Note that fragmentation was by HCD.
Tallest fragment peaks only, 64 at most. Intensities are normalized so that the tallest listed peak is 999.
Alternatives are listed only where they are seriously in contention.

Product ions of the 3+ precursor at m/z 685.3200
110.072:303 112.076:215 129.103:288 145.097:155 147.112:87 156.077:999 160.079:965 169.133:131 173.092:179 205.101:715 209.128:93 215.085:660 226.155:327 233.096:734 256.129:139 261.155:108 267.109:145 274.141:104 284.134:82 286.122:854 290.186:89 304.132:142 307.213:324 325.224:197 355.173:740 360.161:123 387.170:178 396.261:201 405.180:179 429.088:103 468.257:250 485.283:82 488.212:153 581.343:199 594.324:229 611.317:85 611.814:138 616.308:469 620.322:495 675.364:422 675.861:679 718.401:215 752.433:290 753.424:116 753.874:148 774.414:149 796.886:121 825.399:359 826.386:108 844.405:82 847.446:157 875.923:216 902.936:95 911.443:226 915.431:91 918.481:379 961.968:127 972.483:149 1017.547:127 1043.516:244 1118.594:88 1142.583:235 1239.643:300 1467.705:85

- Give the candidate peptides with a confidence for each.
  {"MTATGSGENSTVAEHLIAQH": "good, 90%"}

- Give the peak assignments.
  156.08	y1
284.13	y2
355.17	y3
468.26	y4
581.34	y5
718.40	y6
847.45	y7
918.48	y8
1017.55	y9
1118.59	y10
796.89	y15 2+
825.40	y16 2+
875.92	y17 2+
911.44	y18 2+
961.97	y19 2+
233.10	b2
304.13	b3
405.18	b4
267.11	y2-NH3
902.94	y18-NH3 2+
215.09	b2-H2O
286.12	b3-H2O
387.17	b4-H2O
205.10	a2
145.10	internal TA-CO
173.09	internal TA
256.13	internal TAT-H2O
274.14	internal TAT
110.07	imm. H